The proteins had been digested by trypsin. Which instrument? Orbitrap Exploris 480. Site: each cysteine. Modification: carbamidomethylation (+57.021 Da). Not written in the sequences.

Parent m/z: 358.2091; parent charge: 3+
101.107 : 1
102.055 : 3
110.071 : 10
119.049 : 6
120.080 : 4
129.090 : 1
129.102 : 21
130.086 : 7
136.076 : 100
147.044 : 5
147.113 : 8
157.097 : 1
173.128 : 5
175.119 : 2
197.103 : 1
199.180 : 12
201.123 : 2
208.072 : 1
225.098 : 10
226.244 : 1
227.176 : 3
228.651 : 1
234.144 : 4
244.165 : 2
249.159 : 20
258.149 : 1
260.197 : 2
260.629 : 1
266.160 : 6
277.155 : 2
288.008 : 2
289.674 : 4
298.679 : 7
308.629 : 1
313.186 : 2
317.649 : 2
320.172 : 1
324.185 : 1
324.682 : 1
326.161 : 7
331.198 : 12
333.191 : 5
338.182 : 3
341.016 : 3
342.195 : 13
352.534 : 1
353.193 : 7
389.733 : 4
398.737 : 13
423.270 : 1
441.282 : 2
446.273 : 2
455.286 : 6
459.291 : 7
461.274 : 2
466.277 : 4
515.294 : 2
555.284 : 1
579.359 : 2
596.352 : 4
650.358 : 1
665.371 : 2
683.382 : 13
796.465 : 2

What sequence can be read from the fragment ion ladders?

With a charge of 3+, the precursor at m/z 358.2091 amounts to 1071.605 Da as a neutral molecule.

y series from the C-terminal end, starting value H2O + H+ (19.018):
y1 147.113: +128.095 = K
y2 234.144: +87.031 = S
y3 331.198: +97.054 = P
y4 459.291: +128.093 = K
y5 596.352: +137.061 = H
y6 683.382: +87.030 = S
y7 796.465: +113.083 = L/I
Step from the final y ion to the whole peptide (MH+): 276.15 = possibly L/I + Y (order not shown)

Result: <276.15>LSHKPSK, incomplete where a mass is shown. I and L are not distinguished.

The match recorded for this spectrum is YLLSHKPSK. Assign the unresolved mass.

YL weighs 276.147, for the gap of 276.15.
The whole peptide comes to 1071.608 Da, against 1071.605 measured.

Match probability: 0.99
Fragment assignments: 147.113: y1, 234.144: y2, 331.198: y3, 459.291: y4, 596.352: y5, 298.679: y5²⁺, 683.382: y6, 342.195: y6²⁺, 796.465: y7, 398.737: y7²⁺, 266.160: y7³⁺, 277.155: b2, 129.102: y1-H2O, 130.086: y1-NH3, 313.186: y3-H2O, 157.097: y3-H2O²⁺, 441.282: y4-H2O, 289.674: y5-H2O²⁺, 665.371: y6-H2O, 333.191: y6-H2O²⁺, 389.733: y7-H2O²⁺, 446.273: y8-H2O²⁺, 249.159: a2, 352.534: precursor-NH3³⁺, 173.128: internal LS-CO, 197.103: internal SH-CO, 199.180: internal LL-CO, 201.123: internal LS, 225.098: internal SH, 227.176: internal LL, 320.172: internal LSH-H2O, 338.182: internal LSH, 353.193: internal SHK, 466.277: internal LSHK, 101.107: imm K, 110.071: imm H, 136.076: imm Y